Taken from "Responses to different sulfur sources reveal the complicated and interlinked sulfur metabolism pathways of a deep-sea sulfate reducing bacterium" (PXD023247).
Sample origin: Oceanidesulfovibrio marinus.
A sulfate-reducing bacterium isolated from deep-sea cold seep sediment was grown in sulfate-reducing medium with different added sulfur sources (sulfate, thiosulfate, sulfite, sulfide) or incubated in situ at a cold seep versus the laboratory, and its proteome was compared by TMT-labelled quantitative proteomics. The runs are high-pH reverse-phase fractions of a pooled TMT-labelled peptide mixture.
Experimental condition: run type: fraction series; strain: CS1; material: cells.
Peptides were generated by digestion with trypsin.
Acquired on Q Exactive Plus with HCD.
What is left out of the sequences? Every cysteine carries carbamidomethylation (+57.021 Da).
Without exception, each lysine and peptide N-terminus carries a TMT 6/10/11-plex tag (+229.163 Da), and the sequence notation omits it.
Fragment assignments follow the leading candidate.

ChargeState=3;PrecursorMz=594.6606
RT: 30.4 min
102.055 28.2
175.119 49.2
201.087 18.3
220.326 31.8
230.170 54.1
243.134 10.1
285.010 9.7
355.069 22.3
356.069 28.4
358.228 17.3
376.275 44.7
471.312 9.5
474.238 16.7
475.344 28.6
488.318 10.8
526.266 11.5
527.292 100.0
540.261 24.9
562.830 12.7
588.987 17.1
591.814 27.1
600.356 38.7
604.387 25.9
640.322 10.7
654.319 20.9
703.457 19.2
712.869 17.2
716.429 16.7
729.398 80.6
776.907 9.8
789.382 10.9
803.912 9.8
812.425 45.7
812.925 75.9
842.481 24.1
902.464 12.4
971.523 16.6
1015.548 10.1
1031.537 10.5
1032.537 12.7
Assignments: 376.275 (y1 +K), 475.344 (y2 +V), 604.387 (y3 +E), 703.457 (y4 +V), 527.292 (y8++), 591.814 (y9++ +E), 712.869 (y11++ +LE), 358.228 (b1 +Q), 471.312 (b2 +L), 600.356 (b3 +E), 729.398 (b4 +E), 588.987 (p-NH3+++), 201.087 (EA internal), 243.134 (LE internal), 102.055 (imm. E), 230.170 (intact tag)
Top hit: QLEEAGAEVEVK and a sodium ion in place of a proton (+21.982 Da), position not fixed by the fragments
Chance of being right: 90%
Measured neutral mass: 1780.960 Da